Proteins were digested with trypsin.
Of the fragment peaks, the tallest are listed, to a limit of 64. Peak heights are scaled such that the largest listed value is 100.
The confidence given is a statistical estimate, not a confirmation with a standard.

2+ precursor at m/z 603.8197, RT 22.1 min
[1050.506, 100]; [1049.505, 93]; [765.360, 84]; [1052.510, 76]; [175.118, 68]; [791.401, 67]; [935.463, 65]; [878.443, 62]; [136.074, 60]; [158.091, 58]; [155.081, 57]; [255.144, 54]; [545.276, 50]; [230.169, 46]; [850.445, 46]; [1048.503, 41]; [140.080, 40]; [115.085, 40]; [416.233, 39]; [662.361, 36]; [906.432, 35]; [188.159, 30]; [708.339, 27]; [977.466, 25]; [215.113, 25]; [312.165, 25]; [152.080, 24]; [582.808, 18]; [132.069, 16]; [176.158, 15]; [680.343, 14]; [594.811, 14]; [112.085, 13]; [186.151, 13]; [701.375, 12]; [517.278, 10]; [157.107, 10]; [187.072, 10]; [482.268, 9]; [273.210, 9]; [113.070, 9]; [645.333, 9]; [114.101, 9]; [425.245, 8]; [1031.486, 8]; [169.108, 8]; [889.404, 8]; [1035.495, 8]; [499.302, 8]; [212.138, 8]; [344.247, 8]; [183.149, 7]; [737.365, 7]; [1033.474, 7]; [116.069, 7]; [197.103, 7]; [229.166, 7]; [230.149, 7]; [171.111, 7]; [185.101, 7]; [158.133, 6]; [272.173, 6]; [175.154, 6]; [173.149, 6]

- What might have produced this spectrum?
  [+229.1629]-ADEYGLGPR
How sure: confident, 99%
Other possibilities: n/a

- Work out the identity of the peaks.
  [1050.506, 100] n/a; [1049.505, 93] n/a; [765.360, 84] b5; [1052.510, 76] n/a; [175.118, 68] y1; [791.401, 67] y7; [935.463, 65] b7; [878.443, 62] b6; [136.074, 60] imm. Y; [158.091, 58] y1-17; [155.081, 57] GP internal; [255.144, 54] y2-17; [545.276, 50] b3; [230.169, 46] intact tag; [850.445, 46] a6; [1048.503, 41] n/a; [140.080, 40] n/a; [115.085, 40] n/a; [416.233, 39] b2; [662.361, 36] y6; [906.432, 35] y8; [188.159, 30] n/a; [708.339, 27] b4; [977.466, 25] n/a; [215.113, 25] n/a; [312.165, 25] y3-17; [152.080, 24] n/a; [582.808, 18] n/a; [132.069, 16] n/a; [176.158, 15] n/a; [680.343, 14] a4; [594.811, 14] prec-18^2; [112.085, 13] imm. R-17; [186.151, 13] n/a; [701.375, 12] n/a; [517.278, 10] a3; [157.107, 10] y1-18; [187.072, 10] n/a; [482.268, 9] y5-17; [273.210, 9] a1; [113.070, 9] n/a; [645.333, 9] y6-17; [114.101, 9] n/a; [425.245, 8] y4-17; [1031.486, 8] n/a; [169.108, 8] n/a; [889.404, 8] y8-17; [1035.495, 8] n/a; [499.302, 8] y5; [212.138, 8] n/a; [344.247, 8] n/a; [183.149, 7] n/a; [737.365, 7] a5; [1033.474, 7] n/a; [116.069, 7] n/a; [197.103, 7] n/a; [229.166, 7] n/a; [230.149, 7] n/a; [171.111, 7] GL internal; [185.101, 7] n/a; [158.133, 6] n/a; [272.173, 6] y2; [175.154, 6] n/a; [173.149, 6] n/a

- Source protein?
  Gamma-coat protein (HaLaN_05981, A0A699YK76, Haematococcus lacustris), residues 920 to 928.

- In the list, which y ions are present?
  y1, y2, y5, y6, y7 and y8.

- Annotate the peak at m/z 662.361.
  m/z 662.361 is identified as y6, representing the last 6 residues (YGLGPR), charge 1+.